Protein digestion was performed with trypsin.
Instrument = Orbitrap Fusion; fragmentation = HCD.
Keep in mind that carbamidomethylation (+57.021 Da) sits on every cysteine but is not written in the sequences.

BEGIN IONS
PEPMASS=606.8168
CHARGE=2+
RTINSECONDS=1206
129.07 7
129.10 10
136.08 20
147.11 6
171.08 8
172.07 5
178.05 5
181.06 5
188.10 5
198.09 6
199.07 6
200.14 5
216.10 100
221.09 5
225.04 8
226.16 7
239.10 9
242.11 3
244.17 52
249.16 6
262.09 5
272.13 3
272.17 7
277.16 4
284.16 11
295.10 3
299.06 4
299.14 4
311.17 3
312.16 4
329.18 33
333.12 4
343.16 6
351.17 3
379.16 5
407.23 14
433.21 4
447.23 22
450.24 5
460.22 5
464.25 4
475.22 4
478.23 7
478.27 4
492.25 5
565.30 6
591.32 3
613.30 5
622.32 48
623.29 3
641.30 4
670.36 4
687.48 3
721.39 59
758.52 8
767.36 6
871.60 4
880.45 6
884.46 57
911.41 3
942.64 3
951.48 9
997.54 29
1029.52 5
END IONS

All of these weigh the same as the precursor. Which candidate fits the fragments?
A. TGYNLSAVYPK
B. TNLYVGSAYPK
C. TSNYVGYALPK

Answer B: TNLYVGSAYPK. How many b and y ions does each candidate match? 3 for A, 13 for B and 2 for C.

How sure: 99%
Peak assignments: 129.10 y1-18, 136.08 imm(Y), 147.11 y1, 188.10 a2, 198.09 b2-18, 199.07 b2-17, 216.10 b2, 226.16 y2-18, 244.17 y2, 249.16 internal-LY-28, 277.16 internal-LY, 311.17 b3-18, 312.16 b3-17, 329.18 b3, 379.16 internal-GSAY, 407.23 y3, 464.25 a4, 475.22 b4-17, 478.27 y4, 492.25 b4, 565.30 y5, 591.32 b5, 622.32 y6, 721.39 y7, 884.46 y8, 997.54 y9
Probable co-eluting peptide: TCALAESDAFK, 2+, precursor 606.78. Ions: 262.09 b2, 333.12 b3, 767.36 y7, 880.45 y8, 951.48 y9